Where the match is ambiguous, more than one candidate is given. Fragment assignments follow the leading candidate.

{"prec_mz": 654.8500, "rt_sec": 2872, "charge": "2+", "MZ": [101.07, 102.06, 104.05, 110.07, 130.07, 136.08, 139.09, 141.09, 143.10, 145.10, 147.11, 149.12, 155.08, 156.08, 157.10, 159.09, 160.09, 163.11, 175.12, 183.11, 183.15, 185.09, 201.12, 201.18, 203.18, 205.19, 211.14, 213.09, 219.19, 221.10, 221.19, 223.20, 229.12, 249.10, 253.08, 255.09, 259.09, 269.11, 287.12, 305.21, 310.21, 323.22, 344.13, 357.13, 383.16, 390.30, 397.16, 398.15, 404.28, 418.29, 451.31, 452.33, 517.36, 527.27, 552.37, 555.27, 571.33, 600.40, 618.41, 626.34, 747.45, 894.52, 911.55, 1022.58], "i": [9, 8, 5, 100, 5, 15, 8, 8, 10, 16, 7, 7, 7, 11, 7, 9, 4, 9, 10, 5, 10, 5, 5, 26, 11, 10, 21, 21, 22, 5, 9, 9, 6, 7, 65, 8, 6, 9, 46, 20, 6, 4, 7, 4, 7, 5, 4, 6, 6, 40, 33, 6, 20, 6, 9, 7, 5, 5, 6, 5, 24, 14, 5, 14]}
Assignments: 287.12 [y2 +HM], 418.29 [b1 +[iTRAQ8plex]-L], 517.36 [b2 +V], 618.41 [b3 +T], 747.45 [b4 +E], 894.52 [b5 +F], 1022.58 [b6 +Q], 269.11 [y2-H2O], 397.16 [y3-H2O], 398.15 [y3-NH3], 600.40 [b3-H2O], 390.30 [a1], 101.07 [immonium Q], 102.06 [immonium E], 104.05 [immonium M], 110.07 [immonium H]
First choice: [iTRAQ8plex]-LVTEFQHM [99%]
Mods: an iTRAQ 8-plex tag on the N-terminus; Elemental formula: C52[13C]7H93N14[15N]O16S; Theoretical neutral mass: 1307.6851 Da; Bond coverage: 6 of 7; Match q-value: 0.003; Protein: V-type proton ATPase subunit (C7M84_012150, A0A423SZG5); Residues: 75-82; Organism: Penaeus vannamei; Precursor neutral mass: 1307.685 Da; Cleavage: one end was not made by the enzyme; Order not fixed by the main ion series: H7-M8

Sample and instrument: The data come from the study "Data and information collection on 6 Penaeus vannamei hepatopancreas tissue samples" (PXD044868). The origin of the sample is Penaeus vannamei. Recorded for this sample: material: hepatopancreas; treatment: white spot syndrome virus infection; time: 12 h post infection. For digestion, trypsin was used. Mass spectrometer: Q Exactive HF.